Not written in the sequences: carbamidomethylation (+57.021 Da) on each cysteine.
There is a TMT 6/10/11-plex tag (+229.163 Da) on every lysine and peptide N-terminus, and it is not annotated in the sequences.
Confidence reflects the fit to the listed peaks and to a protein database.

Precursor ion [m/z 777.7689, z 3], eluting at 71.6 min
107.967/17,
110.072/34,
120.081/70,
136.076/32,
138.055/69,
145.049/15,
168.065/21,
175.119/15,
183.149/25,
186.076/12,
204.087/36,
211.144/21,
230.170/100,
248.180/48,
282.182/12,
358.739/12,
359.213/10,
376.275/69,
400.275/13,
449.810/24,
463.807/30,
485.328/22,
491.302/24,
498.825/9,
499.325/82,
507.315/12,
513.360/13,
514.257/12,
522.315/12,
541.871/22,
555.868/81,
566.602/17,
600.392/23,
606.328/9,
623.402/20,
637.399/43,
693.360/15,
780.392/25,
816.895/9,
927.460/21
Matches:
- EKPLALYMFSSN[+0.9840]DK [confident, 99%]
Mods: deamidation on N12
Elemental formula: C98[13C]12H174N19[15N]3O30S
Calculated mass: 2330.2801 Da
Taxon: Homo sapiens
Measured neutral mass: 2330.285 Da
Order taken from the database: P3-L4
Labelled peaks: [(230.170, "whole tag"), (499.325, "b5++"), (555.868, "b6++"), (120.081, "F immonium"), (376.275, "y1+"), (637.399, "b7++"), (136.076, "Y immonium"), (463.807, "b4++"), (183.149, "int. PL-CO"), (780.392, "y5+"), (491.302, "y2+"), (927.460, "y6+"), (211.144, "int. PL"), (693.360, "y4+"), (282.182, "int. PLA"), (358.739, "b2++"), (359.213, "b1+"), (606.328, "y3+")]

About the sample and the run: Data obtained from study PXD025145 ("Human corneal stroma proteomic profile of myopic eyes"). Sample species: Homo sapiens. Sample conditions: run type: fraction series; material: corneal stroma tissue (surgical lenticule); clinical group: myopia; tmt channels: low myopia (3 pools) and high myopia (3 pools); fraction: fraction 11. Proteins were cut into peptides with trypsin. Measured on Q Exactive (HCD).